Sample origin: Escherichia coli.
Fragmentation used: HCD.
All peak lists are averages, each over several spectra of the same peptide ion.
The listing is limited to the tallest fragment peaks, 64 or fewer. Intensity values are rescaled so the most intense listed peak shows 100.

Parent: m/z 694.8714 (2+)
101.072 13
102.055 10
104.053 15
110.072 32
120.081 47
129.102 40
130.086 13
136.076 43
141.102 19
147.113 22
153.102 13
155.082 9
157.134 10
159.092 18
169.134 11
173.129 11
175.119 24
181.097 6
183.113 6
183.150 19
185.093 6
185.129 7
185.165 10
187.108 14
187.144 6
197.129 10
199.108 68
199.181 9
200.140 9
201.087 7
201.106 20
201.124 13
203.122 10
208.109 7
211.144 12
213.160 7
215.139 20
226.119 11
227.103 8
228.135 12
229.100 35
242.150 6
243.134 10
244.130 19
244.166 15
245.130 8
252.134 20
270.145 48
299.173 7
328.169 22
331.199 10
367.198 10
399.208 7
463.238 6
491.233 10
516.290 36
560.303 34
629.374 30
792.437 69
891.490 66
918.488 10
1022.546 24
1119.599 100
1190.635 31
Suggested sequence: TPAPMVYIGNLGR
Conf.: 0.99
Formula: C62H101N17O17S; Protein match: Putative gluconeogenesis factor (ybhK, P75767); Species: Escherichia coli
Interpreted peaks:
  175.12 y1+
  516.29 y5+
  629.37 y6+
  792.44 y7+
  1022.55 y9+
  1119.60 y10+
  560.30 y10++
  1190.64 y11+
  199.11 b2+
  270.15 b3+
  367.20 b4+
  181.10 b2-H2O+
  252.13 b3-H2O+
  242.15 a3+
  200.14 int. NL-CO
  201.11 int. PM-CO
  228.14 int. NL
  229.10 int. PM
  328.17 int. PMV
  399.21 int. APMV
  491.23 int. PMVY
  104.05 M immonium
  136.08 Y immonium